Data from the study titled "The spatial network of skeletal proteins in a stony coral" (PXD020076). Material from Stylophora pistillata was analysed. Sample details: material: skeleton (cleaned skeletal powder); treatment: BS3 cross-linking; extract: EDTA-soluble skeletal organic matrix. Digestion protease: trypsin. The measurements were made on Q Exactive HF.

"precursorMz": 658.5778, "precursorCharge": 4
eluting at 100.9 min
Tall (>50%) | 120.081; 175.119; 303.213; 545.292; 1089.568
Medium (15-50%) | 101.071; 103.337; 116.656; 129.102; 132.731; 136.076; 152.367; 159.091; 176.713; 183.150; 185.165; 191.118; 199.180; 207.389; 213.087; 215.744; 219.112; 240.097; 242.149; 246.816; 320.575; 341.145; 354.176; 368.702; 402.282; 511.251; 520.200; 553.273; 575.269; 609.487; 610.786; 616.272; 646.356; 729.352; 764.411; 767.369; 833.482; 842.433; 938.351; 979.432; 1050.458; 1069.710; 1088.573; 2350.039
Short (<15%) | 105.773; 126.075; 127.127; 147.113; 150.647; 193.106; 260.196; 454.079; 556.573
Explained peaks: 175.119 [y(1) +R] | 303.213 [y(2) +K] | 402.282 [y(3) +V] | 553.273 [y(4) +C[Trioxidation]] | 979.432 [y(8)] | 1050.458 [y(9) +A] | 575.269 [y(10)^2 +V] | 610.786 [y(11)^2 +A] | 767.369 [y(14)^2 +AEL] | 219.112 [b(2) +AF] | 616.272 [b(7)] | 729.352 [b(8) +I] | 842.433 [b(9) +L] | 191.118 [a(2)] | 242.149 [internal LQ] | 341.145 [internal PGAD] | 101.071 [Imm-Q] | 120.081 [Imm-F]
Candidate: AFGPGADILQQAELAVASHSDC[Trioxidation]VKR
Assignment confidence: 0.90
Elemental formula: C111H179N33O39S
Observed mass: 2630.282 Da